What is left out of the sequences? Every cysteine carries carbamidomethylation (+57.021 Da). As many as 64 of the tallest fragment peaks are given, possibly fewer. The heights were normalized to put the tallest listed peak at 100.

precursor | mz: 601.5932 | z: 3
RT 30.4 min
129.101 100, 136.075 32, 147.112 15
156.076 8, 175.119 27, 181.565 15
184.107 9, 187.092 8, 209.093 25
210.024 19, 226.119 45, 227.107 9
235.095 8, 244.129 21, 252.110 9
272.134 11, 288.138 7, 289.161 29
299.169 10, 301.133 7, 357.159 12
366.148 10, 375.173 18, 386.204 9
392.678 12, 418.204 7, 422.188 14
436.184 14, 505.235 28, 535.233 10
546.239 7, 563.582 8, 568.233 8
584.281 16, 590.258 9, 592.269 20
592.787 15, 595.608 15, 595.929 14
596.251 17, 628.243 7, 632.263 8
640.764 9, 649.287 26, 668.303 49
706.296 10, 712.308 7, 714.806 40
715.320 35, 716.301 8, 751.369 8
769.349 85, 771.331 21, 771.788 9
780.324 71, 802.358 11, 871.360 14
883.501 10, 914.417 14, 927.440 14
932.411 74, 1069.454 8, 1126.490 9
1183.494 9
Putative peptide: DKMMNGGHYTYSENR, 0.99
Modified residues: none | Formula: C74H111N23O26S2 | Bond coverage: 13 of 14 | From protein: Parkinson disease protein 7 (PARK7, Q99497) | Protein positions: 131-145 | Organism: Homo sapiens | Order taken from the database: D1-K2
Assigned peaks: 175.119 = y1+, 289.161 = y2+, 418.204 = y3+, 505.235 = y4+, 668.303 = y5+, 769.349 = y6+, 932.411 = y7+, 1069.454 = y8+, 535.233 = y8++, 1126.490 = y9+, 1183.494 = y10+, 592.269 = y10++, 649.287 = y11++, 714.806 = y12++, 780.324 = y13++, 244.129 = b2+, 375.173 = b3+, 871.360 = b8+, 436.184 = b8++, 568.233 = b10++, 272.134 = y2-NH3+, 914.417 = y7-H2O+, 706.296 = y12-NH3++, 771.331 = y13-H2O++, 226.119 = b2-H2O+, 227.107 = b2-NH3+, 357.159 = b3-H2O+, 640.764 = b11-H2O++, 252.110 = internal GGH, 136.075 = immonium Y

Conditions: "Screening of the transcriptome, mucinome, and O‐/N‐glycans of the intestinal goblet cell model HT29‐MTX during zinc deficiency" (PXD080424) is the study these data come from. Sample species: Homo sapiens. Proteins were subjected to digestion with trypsin. Instrument: Orbitrap Eclipse (fragmentation by HCD).